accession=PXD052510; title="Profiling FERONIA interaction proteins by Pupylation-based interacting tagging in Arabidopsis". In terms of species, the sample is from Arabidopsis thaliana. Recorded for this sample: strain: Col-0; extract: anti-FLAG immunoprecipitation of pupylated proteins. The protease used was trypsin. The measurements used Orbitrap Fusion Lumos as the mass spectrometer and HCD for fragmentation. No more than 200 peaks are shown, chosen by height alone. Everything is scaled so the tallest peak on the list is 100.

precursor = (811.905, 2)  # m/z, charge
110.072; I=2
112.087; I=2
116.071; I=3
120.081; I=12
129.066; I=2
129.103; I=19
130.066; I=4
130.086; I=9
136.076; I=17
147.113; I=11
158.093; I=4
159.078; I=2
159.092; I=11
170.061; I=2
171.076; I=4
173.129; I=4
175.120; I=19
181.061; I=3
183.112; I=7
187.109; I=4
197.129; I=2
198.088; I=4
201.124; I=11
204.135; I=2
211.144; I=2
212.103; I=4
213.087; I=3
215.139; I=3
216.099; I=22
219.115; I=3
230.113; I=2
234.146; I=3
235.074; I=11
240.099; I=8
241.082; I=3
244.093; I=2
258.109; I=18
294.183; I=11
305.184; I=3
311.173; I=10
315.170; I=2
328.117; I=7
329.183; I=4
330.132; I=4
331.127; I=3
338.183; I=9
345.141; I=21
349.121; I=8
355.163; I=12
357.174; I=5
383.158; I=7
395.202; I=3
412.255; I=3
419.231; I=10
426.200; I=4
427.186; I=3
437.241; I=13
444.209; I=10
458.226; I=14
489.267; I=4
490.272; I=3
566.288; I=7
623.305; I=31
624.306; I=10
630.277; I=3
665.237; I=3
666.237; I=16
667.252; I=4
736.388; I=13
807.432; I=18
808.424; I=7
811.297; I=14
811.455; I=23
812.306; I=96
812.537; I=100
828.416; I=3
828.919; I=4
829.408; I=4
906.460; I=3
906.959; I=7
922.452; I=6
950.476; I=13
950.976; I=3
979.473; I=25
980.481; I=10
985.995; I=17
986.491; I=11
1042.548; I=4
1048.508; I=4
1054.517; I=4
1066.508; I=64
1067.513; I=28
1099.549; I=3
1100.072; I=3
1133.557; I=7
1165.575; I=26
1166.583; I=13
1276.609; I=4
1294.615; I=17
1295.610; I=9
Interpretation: ISQEVSGDALGEE[Methyl]FK (confidence 0.45) / LSQEVSGDALGEE[Methyl]FK (confidence 0.45)
The I/L forms fit the peaks equally well.
Neutral mass: 1621.795 Da
Fragment matches for the first candidate: y_1 +K 147.113, y_2 +F 294.183, y_3 +E[Methyl] 437.241, y_4 +E 566.288, y_5 +G 623.305, y_6 +L 736.388, y_7 +A 807.432, y_8 +D 922.452, y_9 +G 979.473, y_10 +S 1066.508, y_11 +V 1165.575, y_12 +E 1294.615, b_2 +IS 201.124, b_3 +Q 329.183, b_4 +E 458.226, y_1-18 129.103, y_1-17 130.086, y_3-18 419.231, y_10-18 1048.508, y_12-18 1276.609, b_2-18 183.112, b_3-18 311.173, a_2 173.129, internal VS 187.109, internal SQ-18 198.088, internal SQ 216.099, internal QE-28 230.113, internal QE-18 240.099, internal GDA 244.093, internal QE 258.109, internal GEE[Methyl] 330.132, internal SGDA 331.127, internal SQE 345.141, internal SQEV 444.209, imm(F) 120.081, y_5+i 624.306, y_9+i 980.481, y_10+i 1067.513, y_11+i 1166.583, y_12+i 1295.610